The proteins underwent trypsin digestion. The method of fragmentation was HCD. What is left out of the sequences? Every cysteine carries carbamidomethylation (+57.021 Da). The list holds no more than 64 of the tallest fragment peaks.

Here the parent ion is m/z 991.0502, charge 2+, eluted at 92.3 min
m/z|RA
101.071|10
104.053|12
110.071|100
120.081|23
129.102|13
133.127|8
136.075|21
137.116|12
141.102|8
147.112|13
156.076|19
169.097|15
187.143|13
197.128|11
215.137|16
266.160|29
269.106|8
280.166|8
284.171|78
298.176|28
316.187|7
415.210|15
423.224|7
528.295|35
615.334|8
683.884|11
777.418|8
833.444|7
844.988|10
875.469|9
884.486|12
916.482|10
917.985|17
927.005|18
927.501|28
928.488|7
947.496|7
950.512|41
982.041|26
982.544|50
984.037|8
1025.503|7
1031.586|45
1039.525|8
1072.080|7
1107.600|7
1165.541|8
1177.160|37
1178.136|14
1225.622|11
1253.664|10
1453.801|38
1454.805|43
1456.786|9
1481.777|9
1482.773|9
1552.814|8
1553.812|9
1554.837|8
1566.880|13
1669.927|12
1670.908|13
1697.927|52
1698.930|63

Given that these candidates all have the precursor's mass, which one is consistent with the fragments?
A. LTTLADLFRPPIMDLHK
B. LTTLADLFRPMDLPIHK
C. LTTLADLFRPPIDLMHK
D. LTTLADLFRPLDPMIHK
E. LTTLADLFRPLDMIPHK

Candidate C. For the b and y ions, the match counts are 13 for A, 13 for B, 17 for C, 15 for D and 13 for E.

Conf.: 99%
Identified fragments: 147.112 = y1 | 284.171 = y2 | 415.210 = y3 | 528.295 = y4 | 950.512 = y8 | 1253.664 = y10 | 683.884 = y11^2 | 1481.777 = y12 | 1552.814 = y13 | 215.137 = b2 | 316.187 = b3 | 615.334 = b6 | 1031.586 = b9 | 1453.801 = b13 | 1566.880 = b14 | 1697.927 = b15 | 917.985 = b16^2 | 129.102 = y1-H2O | 266.160 = y2-H2O | 875.469 = y15-NH3^2 | 197.128 = b2-H2O | 298.176 = b3-H2O | 187.143 = a2 | 1669.927 = a15 | 982.041 = parent-H2O^2 | 982.544 = parent-NH3^2 | 269.106 = internal MH | 423.224 = internal PPID | 104.053 = Imm-M | 110.071 = Imm-H | 120.081 = Imm-F | 1454.805 = b13 iso1 | 1482.773 = y12 iso1 | 1553.812 = y13 iso1 | 1698.930 = b15 iso1